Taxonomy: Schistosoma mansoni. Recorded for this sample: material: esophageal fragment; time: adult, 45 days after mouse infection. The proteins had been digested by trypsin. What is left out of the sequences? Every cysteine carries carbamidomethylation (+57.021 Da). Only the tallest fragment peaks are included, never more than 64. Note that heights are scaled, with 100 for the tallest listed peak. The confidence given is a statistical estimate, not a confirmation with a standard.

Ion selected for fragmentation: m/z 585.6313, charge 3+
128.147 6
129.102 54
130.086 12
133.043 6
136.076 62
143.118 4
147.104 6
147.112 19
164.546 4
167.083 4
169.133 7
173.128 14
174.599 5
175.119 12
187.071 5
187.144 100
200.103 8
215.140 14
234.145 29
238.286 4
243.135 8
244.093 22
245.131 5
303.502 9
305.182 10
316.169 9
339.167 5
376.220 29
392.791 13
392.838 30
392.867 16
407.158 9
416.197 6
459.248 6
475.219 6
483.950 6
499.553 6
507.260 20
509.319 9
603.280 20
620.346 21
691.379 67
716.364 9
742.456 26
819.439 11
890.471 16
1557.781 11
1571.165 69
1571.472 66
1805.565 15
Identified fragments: {"y1 +K": 147.11, "y2 +S": 234.15, "y3 +A": 305.18, "y4 +A": 376.22, "y5 +M": 507.26, "y6 +L": 620.35, "y7 +A": 691.38, "y8 +Q": 819.44, "y9 +A": 890.47, "b2 +TI": 215.14, "y1-H2O": 129.10, "y1-NH3": 130.09, "y5-H2O++": 245.13, "b6-H2O": 603.28, "b7-H2O": 716.36, "a2": 187.14, "int. GE": 187.07, "int. AQ": 200.10, "int. EL": 243.14, "int. GGE": 244.09, "int. LMA": 316.17, "int. YGGE": 407.16, "immonium Y": 136.08}
Ranked matches:
1. TIYGGELMAQALMAASK, probability 0.99
Formula: C76H127N19O24S2
Calculated mass: 1753.8743 Da
Mass error: -1.3 ppm
Bonds covered: 10 of 16
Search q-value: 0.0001
Protein's organism: Schistosoma mansoni
Order not shown by the fragments: T1-I2, Y3-M8